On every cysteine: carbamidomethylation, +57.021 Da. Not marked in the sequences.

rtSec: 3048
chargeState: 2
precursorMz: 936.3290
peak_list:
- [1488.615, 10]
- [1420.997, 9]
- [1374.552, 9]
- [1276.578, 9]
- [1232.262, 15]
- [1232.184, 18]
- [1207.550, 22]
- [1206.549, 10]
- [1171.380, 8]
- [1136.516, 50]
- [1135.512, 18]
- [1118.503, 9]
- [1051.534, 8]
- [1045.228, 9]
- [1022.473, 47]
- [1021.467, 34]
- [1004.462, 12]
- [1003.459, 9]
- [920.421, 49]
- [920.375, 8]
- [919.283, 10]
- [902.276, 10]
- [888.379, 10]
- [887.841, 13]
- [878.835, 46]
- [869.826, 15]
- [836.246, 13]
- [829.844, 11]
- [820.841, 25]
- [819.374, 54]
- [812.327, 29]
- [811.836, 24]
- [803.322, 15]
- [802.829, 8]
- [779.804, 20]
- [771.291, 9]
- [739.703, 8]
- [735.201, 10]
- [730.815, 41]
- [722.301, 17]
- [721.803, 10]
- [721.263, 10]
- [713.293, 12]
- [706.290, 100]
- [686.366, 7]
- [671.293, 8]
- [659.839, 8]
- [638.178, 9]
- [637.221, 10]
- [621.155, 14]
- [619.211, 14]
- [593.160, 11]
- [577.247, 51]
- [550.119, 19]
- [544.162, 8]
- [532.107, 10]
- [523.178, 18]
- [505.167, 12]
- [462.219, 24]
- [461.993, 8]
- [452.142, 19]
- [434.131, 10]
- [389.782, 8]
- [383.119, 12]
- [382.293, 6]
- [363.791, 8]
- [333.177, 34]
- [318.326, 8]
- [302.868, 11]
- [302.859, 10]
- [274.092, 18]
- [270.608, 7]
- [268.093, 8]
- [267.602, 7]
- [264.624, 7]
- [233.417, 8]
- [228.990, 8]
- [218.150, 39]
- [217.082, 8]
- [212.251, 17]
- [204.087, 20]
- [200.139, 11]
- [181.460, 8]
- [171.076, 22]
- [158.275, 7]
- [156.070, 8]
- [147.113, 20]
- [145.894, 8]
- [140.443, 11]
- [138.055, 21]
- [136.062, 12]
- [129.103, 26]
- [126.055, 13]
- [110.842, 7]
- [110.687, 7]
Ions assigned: {"147.113": "y1", "218.150": "y2", "333.177": "y3", "462.219": "y4", "577.247": "y5", "706.290": "y6", "819.374": "y7", "920.421": "y8", "1021.467": "y9", "1135.512": "y10", "1206.549": "y11", "217.082": "b2", "129.103": "y1-H2O", "200.139": "y2-H2O", "1003.459": "y9-H2O", "1004.462": "y9-H2O isotope"}
Suggested sequence: ESS[+79.9663]DS[+79.9663]ANTTIEDEDAK, probability 0.75; or ES[+79.9663]S[+79.9663]DSANTTIEDEDAK, probability 0.10; or ES[+79.9663]SDS[+79.9663]ANTTIEDEDAK, probability 0.10
Positional isomers that this scan does not fully resolve.
Neutral mass: 1870.643 Da

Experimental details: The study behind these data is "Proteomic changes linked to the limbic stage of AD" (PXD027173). The origin of the sample is Homo sapiens. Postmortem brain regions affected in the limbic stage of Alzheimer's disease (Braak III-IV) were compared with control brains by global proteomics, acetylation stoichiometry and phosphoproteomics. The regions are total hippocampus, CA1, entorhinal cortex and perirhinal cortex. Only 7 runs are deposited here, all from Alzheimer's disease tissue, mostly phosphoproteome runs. Conditions of this sample: material: brain tissue, entorhinal cortex; clinical group: Alzheimer's disease (Braak stage III-IV); extract: Fe(III)-IMAC phosphopeptide enrichment. The protease used was trypsin. MS2 spectra: HCD, acquired on Q Exactive HF.